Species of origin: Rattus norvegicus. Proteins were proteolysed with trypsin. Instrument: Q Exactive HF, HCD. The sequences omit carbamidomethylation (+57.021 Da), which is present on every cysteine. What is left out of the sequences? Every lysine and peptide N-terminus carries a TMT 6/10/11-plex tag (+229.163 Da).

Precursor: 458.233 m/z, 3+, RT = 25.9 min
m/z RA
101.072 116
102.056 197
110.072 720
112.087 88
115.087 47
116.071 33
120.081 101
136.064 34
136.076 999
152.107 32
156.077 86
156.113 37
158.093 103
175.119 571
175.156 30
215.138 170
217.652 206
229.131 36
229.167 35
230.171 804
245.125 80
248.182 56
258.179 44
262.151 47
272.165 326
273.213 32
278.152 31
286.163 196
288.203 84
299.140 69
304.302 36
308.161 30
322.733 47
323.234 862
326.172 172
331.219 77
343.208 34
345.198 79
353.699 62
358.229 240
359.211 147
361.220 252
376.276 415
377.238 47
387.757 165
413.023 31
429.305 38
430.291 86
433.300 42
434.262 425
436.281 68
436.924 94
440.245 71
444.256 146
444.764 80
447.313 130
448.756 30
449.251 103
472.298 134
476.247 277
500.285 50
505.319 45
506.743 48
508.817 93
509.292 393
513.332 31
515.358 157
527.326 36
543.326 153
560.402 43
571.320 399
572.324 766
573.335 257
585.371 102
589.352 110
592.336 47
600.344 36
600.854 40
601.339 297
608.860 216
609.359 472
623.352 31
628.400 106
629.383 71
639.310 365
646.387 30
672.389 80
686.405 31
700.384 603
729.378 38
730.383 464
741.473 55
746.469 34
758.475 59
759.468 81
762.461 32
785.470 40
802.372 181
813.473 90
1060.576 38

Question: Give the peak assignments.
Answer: imm H at 110.072 | imm R-NH3 at 112.087 | imm F at 120.081 | imm Y at 136.076 | y_1-NH3+ at 158.093 | y_1+ at 175.119 | tag ion at 230.171 | y_2-NH3+ at 245.125 | y_2+ at 262.151 | b_3++ at 286.163 | y_3-H2O+ at 343.208 | y_3+ at 361.220 | b_1+ at 377.238 | b_2+ at 434.262 | y_4+ at 476.247 | b_6++ at 506.743 | a_3+ at 543.326 | b_3+ at 571.320 | y_5+ at 639.310 | y_6+ at 802.372

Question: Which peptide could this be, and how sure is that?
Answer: FGHYYDVSR
Estimated confidence: 0.99
Not ruled out: none found

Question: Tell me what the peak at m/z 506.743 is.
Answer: m/z 506.743 corresponds to b_6++, i.e. the first 6 residues (FGHYYD), charge 2+.

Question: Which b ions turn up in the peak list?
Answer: b1, b2, b3 and b6.